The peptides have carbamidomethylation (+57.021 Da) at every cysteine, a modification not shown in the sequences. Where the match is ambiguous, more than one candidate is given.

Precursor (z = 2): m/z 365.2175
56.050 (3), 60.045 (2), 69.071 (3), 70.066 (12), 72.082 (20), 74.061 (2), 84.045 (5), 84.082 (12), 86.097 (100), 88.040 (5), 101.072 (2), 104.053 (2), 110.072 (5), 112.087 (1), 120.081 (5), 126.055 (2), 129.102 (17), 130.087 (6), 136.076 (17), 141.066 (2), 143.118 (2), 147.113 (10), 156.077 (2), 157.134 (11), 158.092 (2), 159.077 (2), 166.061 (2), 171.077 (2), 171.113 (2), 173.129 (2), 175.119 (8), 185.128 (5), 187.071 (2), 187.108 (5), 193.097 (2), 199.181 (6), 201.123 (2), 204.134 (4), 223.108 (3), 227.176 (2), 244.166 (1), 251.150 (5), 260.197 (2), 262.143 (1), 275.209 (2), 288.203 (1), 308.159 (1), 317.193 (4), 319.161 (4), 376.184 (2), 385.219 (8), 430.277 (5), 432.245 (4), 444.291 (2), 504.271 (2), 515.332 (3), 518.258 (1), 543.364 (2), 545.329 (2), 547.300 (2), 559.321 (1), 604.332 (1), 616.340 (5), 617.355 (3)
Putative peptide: ADLLAAR
Confidence in the match: 55%
Also possible: AVEAAIR (confidence 10%)
Neutral mass: 728.420 Da
Assignments (first sequence):
56.050 3 n/a
60.045 2 n/a
69.071 3 n/a
70.066 12 n/a
72.082 20 n/a
74.061 2 n/a
84.045 5 n/a
84.082 12 n/a
86.097 100 Imm-L/I
88.040 5 Imm-D
101.072 2 n/a
104.053 2 n/a
110.072 5 n/a
112.087 1 Imm-R-NH3
120.081 5 n/a
126.055 2 n/a
129.102 17 n/a
130.087 6 n/a
136.076 17 n/a
141.066 2 n/a
143.118 2 n/a
147.113 10 n/a
156.077 2 n/a
157.134 11 n/a
158.092 2 y1-NH3
159.077 2 a2
166.061 2 n/a
171.077 2 n/a
171.113 2 n/a
173.129 2 n/a
175.119 8 y1
185.128 5 n/a
187.071 2 b2
187.108 5 n/a
193.097 2 n/a
199.181 6 n/a
201.123 2 n/a
204.134 4 n/a
223.108 3 n/a
227.176 2 n/a
244.166 1 n/a
251.150 5 n/a
260.197 2 n/a
262.143 1 n/a
275.209 2 n/a
288.203 1 n/a
308.159 1 n/a
317.193 4 y3
319.161 4 n/a
376.184 2 n/a
385.219 8 n/a
430.277 5 y4
432.245 4 n/a
444.291 2 n/a
504.271 2 n/a
515.332 3 n/a
518.258 1 n/a
543.364 2 y5
545.329 2 n/a
547.300 2 n/a
559.321 1 n/a
604.332 1 n/a
616.340 5 n/a
617.355 3 n/a

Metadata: Protein cleavage by trypsin. Note that fragmentation was by HCD.